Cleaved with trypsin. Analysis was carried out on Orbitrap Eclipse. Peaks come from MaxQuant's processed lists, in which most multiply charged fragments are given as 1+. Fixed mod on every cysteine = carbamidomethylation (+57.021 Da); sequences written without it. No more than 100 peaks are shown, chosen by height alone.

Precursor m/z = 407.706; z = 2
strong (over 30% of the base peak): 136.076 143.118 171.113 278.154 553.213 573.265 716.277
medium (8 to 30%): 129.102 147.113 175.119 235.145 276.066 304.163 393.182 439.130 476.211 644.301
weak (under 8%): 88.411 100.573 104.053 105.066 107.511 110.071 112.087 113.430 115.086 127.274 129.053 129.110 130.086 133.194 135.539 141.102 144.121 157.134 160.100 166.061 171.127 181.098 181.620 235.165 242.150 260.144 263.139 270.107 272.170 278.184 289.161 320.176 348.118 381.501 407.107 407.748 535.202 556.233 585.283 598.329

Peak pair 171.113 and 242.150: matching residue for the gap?
The peaks are 71.037 apart, matching alanine (A) with residue mass 71.037.

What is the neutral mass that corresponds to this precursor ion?
813.397 Da, obtained as 2 × (m/z − 1.00728).

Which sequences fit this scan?
#1 GIAPGDER (95%)

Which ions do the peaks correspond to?
112.087 -> immonium R-NH3, 143.118 -> a2, 144.121 -> a2 M+1, 171.113 -> b2, 175.119 -> y1, 242.150 -> b3, 270.107 -> internal PGD, 304.163 -> y2, 476.211 -> y4, 556.233 -> y5-NH3, 573.265 -> y5, 644.301 -> y6

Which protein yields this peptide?
DNA-dependent protein kinase catalytic subunit (PRKDC, P78527), residues 1490 to 1497.

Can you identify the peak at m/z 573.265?
You are looking at y5 at m/z 573.265, which corresponds to the last 5 residues (PGDER), charge 1+.

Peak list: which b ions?
b2 and b3.